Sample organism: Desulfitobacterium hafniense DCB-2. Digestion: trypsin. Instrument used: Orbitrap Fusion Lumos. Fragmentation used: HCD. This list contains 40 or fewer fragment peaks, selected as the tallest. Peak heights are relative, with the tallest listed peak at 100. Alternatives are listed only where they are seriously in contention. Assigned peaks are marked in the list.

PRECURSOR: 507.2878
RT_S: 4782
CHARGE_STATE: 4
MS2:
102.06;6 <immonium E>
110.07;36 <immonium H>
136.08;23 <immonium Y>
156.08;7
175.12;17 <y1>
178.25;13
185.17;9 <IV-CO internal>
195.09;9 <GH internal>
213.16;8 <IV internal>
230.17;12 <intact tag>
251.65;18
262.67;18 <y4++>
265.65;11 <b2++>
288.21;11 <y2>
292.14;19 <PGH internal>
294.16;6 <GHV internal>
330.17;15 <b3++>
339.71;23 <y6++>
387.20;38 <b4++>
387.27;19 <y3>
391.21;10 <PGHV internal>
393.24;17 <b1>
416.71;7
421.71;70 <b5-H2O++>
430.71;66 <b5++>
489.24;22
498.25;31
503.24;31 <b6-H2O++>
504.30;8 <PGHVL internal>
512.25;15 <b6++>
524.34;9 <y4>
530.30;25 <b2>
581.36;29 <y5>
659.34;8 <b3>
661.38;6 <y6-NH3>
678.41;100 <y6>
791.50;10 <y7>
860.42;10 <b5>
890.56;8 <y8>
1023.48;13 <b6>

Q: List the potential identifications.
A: (tmt)-YHENSYIVIPGHVLR
Match confidence: near certain

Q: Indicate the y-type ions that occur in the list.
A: y1, y2, y3, y4, y5, y6, y7 and y8.

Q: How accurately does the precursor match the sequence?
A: Taking 507.2822 as the calculated m/z, the error equals +10.9 ppm.

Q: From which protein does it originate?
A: REase associating with pPIWI RE domain-containing protein (Dhaf_0645, B8FVS4), residues 300 to 314.